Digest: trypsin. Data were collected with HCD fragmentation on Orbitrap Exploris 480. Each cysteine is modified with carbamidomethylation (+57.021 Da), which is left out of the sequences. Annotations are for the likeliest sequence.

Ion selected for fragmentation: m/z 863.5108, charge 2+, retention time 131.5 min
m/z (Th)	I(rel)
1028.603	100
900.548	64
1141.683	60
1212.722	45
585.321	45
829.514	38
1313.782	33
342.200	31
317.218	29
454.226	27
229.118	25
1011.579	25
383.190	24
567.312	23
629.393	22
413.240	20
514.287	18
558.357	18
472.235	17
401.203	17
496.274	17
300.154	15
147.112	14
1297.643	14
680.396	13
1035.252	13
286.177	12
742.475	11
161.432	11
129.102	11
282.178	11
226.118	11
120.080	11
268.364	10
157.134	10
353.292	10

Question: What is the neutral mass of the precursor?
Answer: 1725.007 Da, the result of (m/z minus 1.00728) times 2.

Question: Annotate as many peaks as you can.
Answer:
147.112  y1
317.218  y3
558.357  y5
629.393  y6
742.475  y7
829.514  y8
900.548  y9
1028.603  y10
1141.683  y11
1212.722  y12
1313.782  y13
229.118  b2
342.200  b3
413.240  b4
514.287  b5
585.321  b6
129.102  y1-H2O
1011.579  y10-NH3
496.274  b5-H2O
567.312  b6-H2O
680.396  b7-H2O
300.154  int. DLA
401.203  int. DLAT

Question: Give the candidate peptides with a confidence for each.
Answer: IDLATAIQASLAQIGIK - confident

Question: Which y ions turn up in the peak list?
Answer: y1, y3, y5, y6, y7, y8, y9, y10, y11, y12 and y13.

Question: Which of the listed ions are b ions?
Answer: b2, b3, b4, b5 and b6.